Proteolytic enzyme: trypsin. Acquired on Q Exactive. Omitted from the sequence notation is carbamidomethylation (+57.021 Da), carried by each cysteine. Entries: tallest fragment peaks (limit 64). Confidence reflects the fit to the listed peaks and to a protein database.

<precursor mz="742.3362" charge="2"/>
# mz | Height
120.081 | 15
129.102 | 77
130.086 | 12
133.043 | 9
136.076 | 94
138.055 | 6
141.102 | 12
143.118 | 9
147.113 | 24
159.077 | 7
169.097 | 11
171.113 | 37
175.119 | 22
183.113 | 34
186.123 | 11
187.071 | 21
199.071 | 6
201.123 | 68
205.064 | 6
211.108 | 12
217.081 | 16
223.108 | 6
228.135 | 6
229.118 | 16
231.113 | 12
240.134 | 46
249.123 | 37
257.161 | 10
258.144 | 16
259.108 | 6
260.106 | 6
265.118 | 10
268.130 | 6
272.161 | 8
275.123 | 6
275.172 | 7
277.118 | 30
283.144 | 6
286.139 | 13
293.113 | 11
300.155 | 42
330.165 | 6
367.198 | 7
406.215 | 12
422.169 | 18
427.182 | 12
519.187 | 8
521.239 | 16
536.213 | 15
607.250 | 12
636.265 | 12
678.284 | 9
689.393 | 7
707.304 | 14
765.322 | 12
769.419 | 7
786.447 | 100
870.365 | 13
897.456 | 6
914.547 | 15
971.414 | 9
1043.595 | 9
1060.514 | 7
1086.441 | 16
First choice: LGEVNTYADDMQK
Estimated probability: 90%
Precursor mass error: -5.5 ppm
Explained intensity: 37%
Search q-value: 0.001
Observed mass: 1482.658 Da
Peaks accounted for:
m/z 147.113: y1
m/z 275.172: y2
m/z 406.215: y3
m/z 521.239: y4
m/z 636.265: y5
m/z 707.304: y6
m/z 870.365: y7
m/z 971.414: y8
m/z 171.113: b2
m/z 300.155: b3
m/z 129.102: y1-H2O
m/z 130.086: y1-NH3
m/z 257.161: y2-H2O
m/z 258.144: y2-NH3
m/z 143.118: a2
m/z 272.161: a3
m/z 268.130: int(GEV-H2O)
m/z 286.139: int(GEV)
m/z 136.076: imm Y